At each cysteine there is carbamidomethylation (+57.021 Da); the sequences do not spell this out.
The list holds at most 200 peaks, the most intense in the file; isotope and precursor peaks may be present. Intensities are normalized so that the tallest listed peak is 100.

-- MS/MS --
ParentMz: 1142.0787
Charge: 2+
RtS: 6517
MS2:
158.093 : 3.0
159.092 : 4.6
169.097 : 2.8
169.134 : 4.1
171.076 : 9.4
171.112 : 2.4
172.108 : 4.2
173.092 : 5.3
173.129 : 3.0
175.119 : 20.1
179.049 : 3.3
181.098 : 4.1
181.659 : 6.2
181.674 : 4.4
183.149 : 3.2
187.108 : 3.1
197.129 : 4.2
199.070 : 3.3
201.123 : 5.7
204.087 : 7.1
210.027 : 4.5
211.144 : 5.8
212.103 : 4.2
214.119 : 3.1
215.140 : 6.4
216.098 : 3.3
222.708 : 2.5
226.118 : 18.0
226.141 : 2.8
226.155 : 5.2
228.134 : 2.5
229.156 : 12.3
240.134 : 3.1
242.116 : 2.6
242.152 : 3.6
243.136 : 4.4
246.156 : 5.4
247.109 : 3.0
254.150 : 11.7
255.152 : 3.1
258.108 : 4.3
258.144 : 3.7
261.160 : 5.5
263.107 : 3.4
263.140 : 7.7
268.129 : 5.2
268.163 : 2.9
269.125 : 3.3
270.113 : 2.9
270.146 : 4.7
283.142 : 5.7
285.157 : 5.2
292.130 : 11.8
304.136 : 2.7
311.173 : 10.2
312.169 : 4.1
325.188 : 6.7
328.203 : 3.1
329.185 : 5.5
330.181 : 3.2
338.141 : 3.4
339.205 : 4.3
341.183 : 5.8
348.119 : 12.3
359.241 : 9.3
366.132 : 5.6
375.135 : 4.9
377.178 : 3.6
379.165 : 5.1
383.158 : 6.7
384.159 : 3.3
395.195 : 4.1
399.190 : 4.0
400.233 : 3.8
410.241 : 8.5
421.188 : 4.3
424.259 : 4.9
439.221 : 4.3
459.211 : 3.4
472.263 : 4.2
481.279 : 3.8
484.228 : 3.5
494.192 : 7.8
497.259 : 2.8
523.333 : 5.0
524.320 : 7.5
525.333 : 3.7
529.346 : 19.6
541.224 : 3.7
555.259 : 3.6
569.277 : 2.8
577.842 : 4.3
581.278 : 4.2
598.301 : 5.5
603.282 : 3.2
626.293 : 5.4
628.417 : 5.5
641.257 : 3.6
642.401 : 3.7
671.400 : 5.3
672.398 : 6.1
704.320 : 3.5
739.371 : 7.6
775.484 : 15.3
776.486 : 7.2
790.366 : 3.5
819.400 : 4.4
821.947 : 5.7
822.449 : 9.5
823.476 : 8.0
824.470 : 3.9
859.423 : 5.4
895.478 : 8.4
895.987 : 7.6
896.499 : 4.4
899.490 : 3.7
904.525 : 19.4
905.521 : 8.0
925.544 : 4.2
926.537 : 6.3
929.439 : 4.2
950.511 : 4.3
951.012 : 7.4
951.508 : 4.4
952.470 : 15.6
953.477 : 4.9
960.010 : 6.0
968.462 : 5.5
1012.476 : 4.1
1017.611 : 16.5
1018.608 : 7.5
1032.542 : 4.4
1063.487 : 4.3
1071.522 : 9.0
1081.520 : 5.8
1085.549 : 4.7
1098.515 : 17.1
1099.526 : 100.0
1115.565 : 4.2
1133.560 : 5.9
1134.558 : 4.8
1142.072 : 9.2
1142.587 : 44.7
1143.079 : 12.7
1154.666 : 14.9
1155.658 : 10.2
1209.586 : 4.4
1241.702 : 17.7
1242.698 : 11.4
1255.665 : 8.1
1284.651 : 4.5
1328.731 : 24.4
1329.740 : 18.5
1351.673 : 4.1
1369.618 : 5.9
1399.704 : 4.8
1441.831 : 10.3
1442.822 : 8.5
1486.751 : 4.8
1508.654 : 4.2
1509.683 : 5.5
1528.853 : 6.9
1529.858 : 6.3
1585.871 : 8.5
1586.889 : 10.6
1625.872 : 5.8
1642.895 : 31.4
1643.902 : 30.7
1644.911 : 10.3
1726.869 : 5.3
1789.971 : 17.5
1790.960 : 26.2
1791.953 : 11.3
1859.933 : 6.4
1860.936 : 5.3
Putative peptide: DSYQFGGSLSSHLEFVGILAR (99%)
Calculated mass: 2282.1331 Da; Precursor mass error: +4.2 ppm; Intensity explained: 39%; Bond coverage: 17 of 20; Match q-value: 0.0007; From protein: Laminin subunit alpha-5 (LAMA5, O15230); Taxon: Homo sapiens
Assigned peaks:
m/z 175.119: y1
m/z 246.156: y2
m/z 359.241: y3
m/z 529.346: y5
m/z 628.417: y6
m/z 775.484: y7
m/z 904.525: y8
m/z 1017.611: y9
m/z 1154.666: y10
m/z 577.842: y10++
m/z 1241.702: y11
m/z 1328.731: y12
m/z 1441.831: y13
m/z 1528.853: y14
m/z 1585.871: y15
m/z 1642.895: y16
m/z 821.947: y16++
m/z 1789.971: y17
m/z 895.478: y17++
m/z 366.132: b3
m/z 494.192: b4
m/z 641.257: b5
m/z 1508.654: b14
m/z 158.093: y1-NH3
m/z 1625.872: y16-NH3
m/z 950.511: y18-H2O++
m/z 951.012: y18-NH3++
m/z 1032.542: y19-NH3++
m/z 348.119: b3-H2O
m/z 338.141: a3
m/z 1133.560: prec-NH3++
m/z 1142.072: prec++
m/z 240.134: internal-GSL-H2O
m/z 258.144: internal-GSL
m/z 379.165: internal-SYQ
m/z 776.486: y7 iso1
m/z 822.449: y16++ iso1
m/z 895.987: y17++ iso1
m/z 905.521: y8 iso1
m/z 951.508: y18-NH3++ iso1
m/z 1018.608: y9 iso1
m/z 1242.698: y11 iso1
m/z 1329.740: y12 iso1
m/z 1529.858: y14 iso1
m/z 1643.902: y16 iso1
m/z 1644.911: y16 iso2
m/z 1790.960: y17 iso1
m/z 1791.953: y17 iso2

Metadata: Sample origin: Homo sapiens. Decellularized scaffolds homogenized, reduced, alkylated, PNGase F and trypsin digested, C18 stage-tip desalted; nanoLC 90 min gradient, Orbitrap Fusion Lumos, HCD data-dependent acquisition, label-free. The sample: material: decellularized lung tissue. Digestion protease: trypsin. Spectra from Orbitrap Fusion Lumos, fragmentation method HCD.